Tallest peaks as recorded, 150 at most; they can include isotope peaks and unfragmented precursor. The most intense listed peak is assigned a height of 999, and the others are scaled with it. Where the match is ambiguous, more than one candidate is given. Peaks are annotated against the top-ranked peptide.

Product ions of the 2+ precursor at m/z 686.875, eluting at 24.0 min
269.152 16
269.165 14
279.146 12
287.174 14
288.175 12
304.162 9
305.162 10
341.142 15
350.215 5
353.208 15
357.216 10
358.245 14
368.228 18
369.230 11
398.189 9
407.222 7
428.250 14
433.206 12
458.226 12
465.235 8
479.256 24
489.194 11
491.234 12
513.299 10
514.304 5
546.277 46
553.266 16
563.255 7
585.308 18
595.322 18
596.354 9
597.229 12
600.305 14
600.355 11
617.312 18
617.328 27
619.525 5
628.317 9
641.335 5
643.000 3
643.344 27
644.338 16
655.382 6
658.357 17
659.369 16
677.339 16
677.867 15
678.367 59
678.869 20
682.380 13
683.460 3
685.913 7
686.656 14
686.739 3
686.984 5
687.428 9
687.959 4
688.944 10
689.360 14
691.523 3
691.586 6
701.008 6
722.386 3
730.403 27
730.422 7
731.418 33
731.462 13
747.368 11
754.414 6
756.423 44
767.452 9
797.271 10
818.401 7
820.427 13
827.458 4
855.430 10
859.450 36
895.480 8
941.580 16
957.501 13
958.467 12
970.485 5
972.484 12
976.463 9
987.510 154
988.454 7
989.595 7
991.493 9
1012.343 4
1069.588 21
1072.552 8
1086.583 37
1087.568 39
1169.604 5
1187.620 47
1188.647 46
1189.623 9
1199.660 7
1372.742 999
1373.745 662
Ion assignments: y2 +ER 304.162, y3 +E 433.206, y5 +AL 617.328, y6 +L 730.403, y7 +E 859.450, y8 +Q 987.510, y9 +V 1086.583, y10 +T 1187.620, y11²⁺ +K 658.357, b3 +GKT 287.174, b6 +VQE 643.344, b7 +L 756.423, b8 +A 827.458, b10 +LE 1069.588, y5-NH3 600.305, y8-NH3 970.485, y10-H2O 1169.604, y10-H2O²⁺ 585.308, b3-H2O 269.165, b4-H2O 368.228, parent-H2O²⁺ 677.867, parent-NH3²⁺ 678.367, parent 1372.742, int. TVQE 458.226, parent-NH3²⁺ iso1 678.869, parent iso1 1373.745
Call: GKTVQELALEER [0.99]
Modified residues: none
Elemental formula: C58H101N17O21
Calculated mass: 1371.7358 Da
Share of listed intensity explained: 73%
Backbone bonds with an ion: 10 of 11
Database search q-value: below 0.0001
Protein: NAD-specific glutamate dehydrogenase GdhZ (gdhZ, A0A0H3C571)
Protein positions: 21-32
Species: Caulobacter vibrioides

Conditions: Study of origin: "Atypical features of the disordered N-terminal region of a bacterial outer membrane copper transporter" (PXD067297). organism=Caulobacter vibrioides NA1000. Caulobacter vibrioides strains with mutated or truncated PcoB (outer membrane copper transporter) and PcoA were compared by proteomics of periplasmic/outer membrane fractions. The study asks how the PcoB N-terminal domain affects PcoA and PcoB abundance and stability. Conditions of this sample: strain: NA1000; medium: PYE. Enzyme used for proteolysis: trypsin. These spectra were measured on timsTOF Pro.